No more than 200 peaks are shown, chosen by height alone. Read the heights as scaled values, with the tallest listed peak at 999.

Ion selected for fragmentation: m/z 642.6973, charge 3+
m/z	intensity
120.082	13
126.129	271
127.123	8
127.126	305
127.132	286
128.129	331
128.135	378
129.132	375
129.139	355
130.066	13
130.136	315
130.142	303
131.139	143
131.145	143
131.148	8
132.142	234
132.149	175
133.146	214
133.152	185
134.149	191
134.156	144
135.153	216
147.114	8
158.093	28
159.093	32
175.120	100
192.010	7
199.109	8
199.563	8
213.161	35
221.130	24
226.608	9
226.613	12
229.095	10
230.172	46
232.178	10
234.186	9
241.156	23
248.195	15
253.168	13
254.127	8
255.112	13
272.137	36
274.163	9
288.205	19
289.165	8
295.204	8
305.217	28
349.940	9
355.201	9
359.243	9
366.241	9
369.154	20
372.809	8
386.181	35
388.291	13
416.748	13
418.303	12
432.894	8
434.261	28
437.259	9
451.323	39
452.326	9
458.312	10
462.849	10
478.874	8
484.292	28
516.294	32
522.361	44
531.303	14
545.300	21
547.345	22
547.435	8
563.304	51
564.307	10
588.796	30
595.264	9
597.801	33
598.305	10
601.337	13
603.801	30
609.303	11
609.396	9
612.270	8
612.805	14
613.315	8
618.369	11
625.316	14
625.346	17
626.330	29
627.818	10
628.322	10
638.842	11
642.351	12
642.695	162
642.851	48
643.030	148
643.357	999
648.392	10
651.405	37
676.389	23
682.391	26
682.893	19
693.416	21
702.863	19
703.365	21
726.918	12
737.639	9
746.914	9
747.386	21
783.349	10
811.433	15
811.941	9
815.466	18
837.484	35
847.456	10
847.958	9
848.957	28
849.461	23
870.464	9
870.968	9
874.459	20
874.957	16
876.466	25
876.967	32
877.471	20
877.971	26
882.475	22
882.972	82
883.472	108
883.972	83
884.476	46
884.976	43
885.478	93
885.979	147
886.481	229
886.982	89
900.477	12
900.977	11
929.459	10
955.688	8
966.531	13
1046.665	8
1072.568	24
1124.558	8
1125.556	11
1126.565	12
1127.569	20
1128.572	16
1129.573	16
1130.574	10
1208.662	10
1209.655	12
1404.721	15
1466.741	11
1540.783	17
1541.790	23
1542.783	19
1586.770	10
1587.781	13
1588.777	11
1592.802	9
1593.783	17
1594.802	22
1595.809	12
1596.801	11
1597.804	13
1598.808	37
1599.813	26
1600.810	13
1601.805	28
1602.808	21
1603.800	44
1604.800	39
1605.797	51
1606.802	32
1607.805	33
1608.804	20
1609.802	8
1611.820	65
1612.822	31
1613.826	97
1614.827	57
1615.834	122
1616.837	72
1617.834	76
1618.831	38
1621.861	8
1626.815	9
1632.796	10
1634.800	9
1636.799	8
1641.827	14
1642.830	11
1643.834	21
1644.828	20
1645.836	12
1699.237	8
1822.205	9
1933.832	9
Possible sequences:
#1 [+304.2071]-EELRQEWEAK[+304.2071] - 99%
Mods: a TMTpro tag on the N-terminus and a TMTpro tag on K10; Molecular formula: C73[13C]14H138N18[15N]4O26; Share of listed intensity explained: 53%; Backbone bonds with an ion: 9 of 9; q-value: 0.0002; Precursor neutral mass: 1925.070 Da; Stretches of unproven order: none
Identified fragments: y1 (451.32); y2 (522.36); y3 (651.41); y4 (837.48); y5 (966.53); y8++ (682.39); y9++ (746.91); b1 (434.26); b2 (563.30); b3 (676.39); b4++ (416.75); b6++ (545.30); b8 (1404.72); b8++ (702.86); y2-NH3++ (253.17); b4-NH3 (815.47); b6-NH3 (1072.57); a3 (648.39); p+++ (642.70); imm. W (159.09); whole tag (305.22); reporter ion (126.13); reporter ion (127.12); reporter ion (127.13); reporter ion (127.13); reporter ion (128.13); reporter ion (128.14); reporter ion (129.13); reporter ion (129.14); reporter ion (130.14); reporter ion (130.14); reporter ion (131.14); reporter ion (131.15); reporter ion (131.15); reporter ion (132.14); reporter ion (132.15); reporter ion (133.15); reporter ion (133.15); reporter ion (134.15); reporter ion (134.16); reporter ion (135.15); y1 M+1 (452.33); b2 M+1 (564.31); p+++ M+1 (643.03); y8++ M+1 (682.89); b8++ M+1 (703.37)

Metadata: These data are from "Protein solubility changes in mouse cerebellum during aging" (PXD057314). The sample was obtained from Mus musculus. The sample: run type: fraction series; material: cerebellum; fraction: 54. Proteins were subjected to digestion with trypsin. Fragmentation: HCD; instrument: Orbitrap Exploris 480.